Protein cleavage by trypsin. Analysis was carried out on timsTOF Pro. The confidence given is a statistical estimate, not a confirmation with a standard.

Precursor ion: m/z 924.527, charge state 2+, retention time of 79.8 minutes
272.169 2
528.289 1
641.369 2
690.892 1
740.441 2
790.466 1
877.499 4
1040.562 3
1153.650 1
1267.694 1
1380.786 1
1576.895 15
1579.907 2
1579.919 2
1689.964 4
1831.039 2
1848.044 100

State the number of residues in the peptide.
The peptide has 16 residues.

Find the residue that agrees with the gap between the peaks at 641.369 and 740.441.
The residue mass of valine (V) is 99.068, which matches the gap of 99.072.

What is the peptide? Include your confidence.
  ASLPVLNIYHVLQQPR (99%)

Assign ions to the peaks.
272.169 y(2) | 528.289 y(4) | 641.369 y(5) | 690.892 y(11) 2+ | 740.441 y(6) | 877.499 y(7) | 1040.562 y(8) | 1153.650 y(9) | 1267.694 y(10) | 1380.786 y(11) | 1576.895 b(14) | 1689.964 y(14) | 1848.044 precursor

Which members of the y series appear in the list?
y2, y4, y5, y6, y7, y8, y9, y10, y11 and y14.

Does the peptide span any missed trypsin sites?
None present.

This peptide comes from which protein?
Low-density lipoprotein receptor-related protein 2-like (LOC113109438, A0A6P6Q6J1, Carassius auratus), residues 496 to 511.